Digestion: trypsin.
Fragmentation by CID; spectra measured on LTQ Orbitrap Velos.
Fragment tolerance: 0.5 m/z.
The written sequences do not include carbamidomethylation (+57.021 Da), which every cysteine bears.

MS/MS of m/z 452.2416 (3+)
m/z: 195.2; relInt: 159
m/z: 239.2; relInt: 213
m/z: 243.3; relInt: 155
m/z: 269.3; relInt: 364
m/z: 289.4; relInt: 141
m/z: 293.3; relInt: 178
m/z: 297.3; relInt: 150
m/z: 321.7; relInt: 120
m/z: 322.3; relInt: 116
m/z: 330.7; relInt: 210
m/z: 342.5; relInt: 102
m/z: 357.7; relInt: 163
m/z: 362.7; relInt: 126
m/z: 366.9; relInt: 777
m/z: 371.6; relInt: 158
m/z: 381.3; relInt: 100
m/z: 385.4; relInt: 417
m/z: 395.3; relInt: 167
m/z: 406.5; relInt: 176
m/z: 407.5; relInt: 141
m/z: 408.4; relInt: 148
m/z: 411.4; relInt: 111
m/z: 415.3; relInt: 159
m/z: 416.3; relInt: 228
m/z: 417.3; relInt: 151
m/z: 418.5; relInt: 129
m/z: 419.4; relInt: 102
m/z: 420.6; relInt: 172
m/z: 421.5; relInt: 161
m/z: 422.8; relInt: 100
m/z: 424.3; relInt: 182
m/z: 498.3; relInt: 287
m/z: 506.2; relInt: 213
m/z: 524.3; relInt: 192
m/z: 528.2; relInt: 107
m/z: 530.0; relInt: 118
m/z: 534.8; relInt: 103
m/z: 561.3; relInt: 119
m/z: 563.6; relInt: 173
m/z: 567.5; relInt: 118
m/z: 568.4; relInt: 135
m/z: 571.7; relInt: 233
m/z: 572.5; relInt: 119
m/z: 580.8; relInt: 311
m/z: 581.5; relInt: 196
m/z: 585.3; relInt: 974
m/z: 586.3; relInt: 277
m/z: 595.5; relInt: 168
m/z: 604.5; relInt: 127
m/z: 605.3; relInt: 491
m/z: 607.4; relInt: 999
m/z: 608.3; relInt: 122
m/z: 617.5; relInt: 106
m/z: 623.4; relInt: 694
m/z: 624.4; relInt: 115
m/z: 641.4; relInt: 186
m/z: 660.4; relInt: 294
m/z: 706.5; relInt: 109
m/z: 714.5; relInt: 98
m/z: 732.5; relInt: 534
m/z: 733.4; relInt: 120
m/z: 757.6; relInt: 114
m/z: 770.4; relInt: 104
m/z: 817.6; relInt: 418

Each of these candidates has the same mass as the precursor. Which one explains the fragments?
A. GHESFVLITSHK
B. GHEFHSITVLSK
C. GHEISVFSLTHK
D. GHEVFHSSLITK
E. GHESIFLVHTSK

C, sequence GHEISVFSLTHK.

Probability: 99%
Peak annotations: b2+ at 195.2, y6++ at 366.9, y3+ or b7++ at 385.4, y7++ at 416.3, y4+ at 498.3, b5+ at 524.3, y5-NH3+ at 568.4, y10++ at 580.8, y5+ at 585.3, y5+ iso1 at 586.3, b6+ at 623.4, b6+ iso1 at 624.4, y6+ at 732.5, y6+ iso1 at 733.4, b7+ at 770.4